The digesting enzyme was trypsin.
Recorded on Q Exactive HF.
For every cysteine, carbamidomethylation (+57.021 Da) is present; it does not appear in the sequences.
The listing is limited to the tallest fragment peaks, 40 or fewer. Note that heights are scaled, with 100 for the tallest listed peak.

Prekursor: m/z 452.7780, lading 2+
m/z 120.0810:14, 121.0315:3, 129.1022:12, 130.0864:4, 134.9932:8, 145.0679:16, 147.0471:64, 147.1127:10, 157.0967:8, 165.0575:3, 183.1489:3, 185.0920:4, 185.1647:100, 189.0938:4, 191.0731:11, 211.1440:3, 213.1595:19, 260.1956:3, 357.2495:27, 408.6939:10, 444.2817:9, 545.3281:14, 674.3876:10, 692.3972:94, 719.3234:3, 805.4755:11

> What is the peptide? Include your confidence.
VIFTSPIK
Reliability: very strong

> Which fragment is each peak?
y1 at 147.1127, y2 at 260.1956, y3 at 357.2495, y4 at 444.2817, y5 at 545.3281, y6 at 692.3972, y7 at 805.4755, b2 at 213.1595, y1-H2O at 129.1022, y1-NH3 at 130.0864, y6-H2O at 674.3876, a2 at 185.1647, internal-SP-CO at 157.0967, internal-PI-CO at 183.1489, internal-SP at 185.0920, internal-PI at 211.1440, imm. F at 120.0810

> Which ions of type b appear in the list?
b2.

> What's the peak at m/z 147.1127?
The peak at m/z 147.1127 belongs to y1, i.e. the last residue (K), charge 1+.

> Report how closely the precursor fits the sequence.
Computed m/z 452.7788, giving -1.7 ppm error.